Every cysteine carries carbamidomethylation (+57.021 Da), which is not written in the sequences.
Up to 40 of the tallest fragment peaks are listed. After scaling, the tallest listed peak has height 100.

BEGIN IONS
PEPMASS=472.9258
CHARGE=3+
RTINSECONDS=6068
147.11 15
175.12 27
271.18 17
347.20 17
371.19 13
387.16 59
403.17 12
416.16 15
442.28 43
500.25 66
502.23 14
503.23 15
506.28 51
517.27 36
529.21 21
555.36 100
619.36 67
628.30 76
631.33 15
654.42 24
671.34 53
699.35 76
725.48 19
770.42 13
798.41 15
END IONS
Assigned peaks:
  175.12 y1 +R
  506.28 y4 +AM[+15.9949]L
  619.36 y5 +I
  387.16 b3 +RDD
  500.25 b4 +L
  628.30 b5 +Q
  699.35 b6 +A
  798.41 b7 +V
  271.18 y2-17
  442.28 y4-64
  555.36 y5-64
  770.42 a7
Matches:
#1 RDDLQAVIAM[+15.9949]LR, confident
Calculated mass: 1415.7555 Da
Explained intensity: 69%
Backbone bonds with an ion: 7 of 11
From protein: Nucleotide-binding protein Rmet_2899 (Rmet_2899, Q1LJA4)
Precursor neutral mass: 1415.756 Da

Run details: This one is from Cupriavidus metallidurans CH34. Sample conditions: medium: Tris-buffered mineral salt medium with sodium gluconate. Proteolysis: trypsin. The measurements used Orbitrap Exploris 480 as the mass spectrometer and HCD for fragmentation.